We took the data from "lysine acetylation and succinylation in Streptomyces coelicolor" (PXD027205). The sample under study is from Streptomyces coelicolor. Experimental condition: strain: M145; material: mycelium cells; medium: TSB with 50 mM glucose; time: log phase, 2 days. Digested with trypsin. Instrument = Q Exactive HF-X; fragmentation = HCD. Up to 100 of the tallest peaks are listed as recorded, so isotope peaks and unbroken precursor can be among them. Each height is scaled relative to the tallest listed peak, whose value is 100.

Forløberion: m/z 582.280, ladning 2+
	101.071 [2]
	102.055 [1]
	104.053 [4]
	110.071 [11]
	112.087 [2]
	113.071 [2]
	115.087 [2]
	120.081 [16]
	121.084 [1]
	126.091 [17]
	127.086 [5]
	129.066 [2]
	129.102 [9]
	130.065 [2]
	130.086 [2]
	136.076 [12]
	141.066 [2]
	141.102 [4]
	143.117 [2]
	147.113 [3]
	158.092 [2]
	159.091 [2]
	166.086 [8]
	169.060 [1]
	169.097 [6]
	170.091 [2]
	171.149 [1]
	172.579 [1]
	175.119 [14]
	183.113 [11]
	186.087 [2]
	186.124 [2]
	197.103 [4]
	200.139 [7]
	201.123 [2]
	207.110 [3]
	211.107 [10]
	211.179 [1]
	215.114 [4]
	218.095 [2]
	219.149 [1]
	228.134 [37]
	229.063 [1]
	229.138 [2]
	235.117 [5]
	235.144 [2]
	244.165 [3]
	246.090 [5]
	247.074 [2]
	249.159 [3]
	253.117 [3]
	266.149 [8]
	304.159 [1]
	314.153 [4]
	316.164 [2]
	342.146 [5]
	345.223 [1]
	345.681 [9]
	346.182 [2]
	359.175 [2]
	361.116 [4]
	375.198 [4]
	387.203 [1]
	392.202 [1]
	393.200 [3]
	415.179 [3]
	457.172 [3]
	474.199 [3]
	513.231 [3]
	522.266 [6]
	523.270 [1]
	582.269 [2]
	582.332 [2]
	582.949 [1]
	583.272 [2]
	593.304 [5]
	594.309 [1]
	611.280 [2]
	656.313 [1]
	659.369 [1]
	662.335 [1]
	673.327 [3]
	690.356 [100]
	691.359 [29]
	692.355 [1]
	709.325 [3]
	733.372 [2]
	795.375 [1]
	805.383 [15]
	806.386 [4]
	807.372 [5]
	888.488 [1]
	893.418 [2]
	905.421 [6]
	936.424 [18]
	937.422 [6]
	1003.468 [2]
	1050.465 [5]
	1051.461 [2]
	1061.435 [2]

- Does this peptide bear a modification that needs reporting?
  Nope.

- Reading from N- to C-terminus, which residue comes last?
  Arginine (R).

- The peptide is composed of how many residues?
  Residues: 10.

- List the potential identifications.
  LNMDPAFAER (confidence 0.99)

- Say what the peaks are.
  690.36 y6 | 228.13 b2 | 691.36 y6 iso1 | 936.42 y8 | 120.08 immonium F | 805.38 y7 | 175.12 y1 | 211.11 b2-NH3 | 345.68 y6(2+) | 200.14 a2 | 169.10 internal PA | 937.42 y8 iso1 | 522.27 y4 | 1050.47 y9 | 342.15 b3-NH3 | 593.30 y5 | 246.09 internal NM | 141.10 internal PA-CO | 104.05 immonium M | 806.39 y7 iso1 | 375.20 y3 | 361.12 internal NMD | 673.33 y6-NH3 | 457.17 b4-NH3 | 474.20 b4 | 218.10 internal NM-CO | 229.14 b2 iso1 | 1051.46 y9 iso1 | 346.18 y6(2+) iso1 | 247.07 internal MD | 112.09 immonium R-NH3 | 316.16 internal PAF | 158.09 y1-NH3 | 359.18 b3 | 304.16 y2 | 594.31 y5 iso1 | 121.08 immonium F iso1 | 102.06 immonium E | 387.20 internal PAFA | 523.27 y4 iso1

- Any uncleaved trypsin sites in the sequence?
  No missed cleavages.

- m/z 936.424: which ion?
  Peak m/z 936.424 -> y8: the last 8 residues (MDPAFAER), charge 1+.